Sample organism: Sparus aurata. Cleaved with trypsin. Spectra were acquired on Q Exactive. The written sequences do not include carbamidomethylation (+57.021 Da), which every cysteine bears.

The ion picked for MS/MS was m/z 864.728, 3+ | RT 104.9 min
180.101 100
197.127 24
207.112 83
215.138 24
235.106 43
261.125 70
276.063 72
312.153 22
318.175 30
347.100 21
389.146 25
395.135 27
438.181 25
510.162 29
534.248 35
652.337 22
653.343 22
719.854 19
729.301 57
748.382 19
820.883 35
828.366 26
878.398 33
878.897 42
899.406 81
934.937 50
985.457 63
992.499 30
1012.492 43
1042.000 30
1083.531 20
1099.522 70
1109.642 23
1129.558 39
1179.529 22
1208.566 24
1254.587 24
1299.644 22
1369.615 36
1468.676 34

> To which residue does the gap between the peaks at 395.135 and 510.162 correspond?
The separation is 115.027, consistent with aspartate (D) at residue mass 115.027.

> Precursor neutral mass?
Taking the proton mass 1.00728 off the m/z and then multiplying by 3 gives 2591.162 Da.

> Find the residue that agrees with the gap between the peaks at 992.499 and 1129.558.
Difference 137.059, in line with histidine (H) (residue mass 137.059).

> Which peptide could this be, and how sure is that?
YACDLTLDSDTAHHMLTLSEGNK, 99%

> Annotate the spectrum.
a2 207.112 | internal-CD 276.063 | y20 2+ 1099.522 | y18 2+ 985.457 | y17 2+ 934.937 | b2 235.106 | y16 2+ isotope 878.897 | y10 1129.558 | y5 534.248 | y15 2+ 820.883 | y16 2+ 878.398 | y19 2+ 1042.000 | y3 318.175 | y9 992.499 | b4 510.162 | b3 395.135 | internal-CDL 389.146 | internal-LT-H2O 197.127 | internal-LT 215.138 | y21 2+ 1179.529 | internal-ACD 347.100 | y7 748.382 | y13 2+ 719.854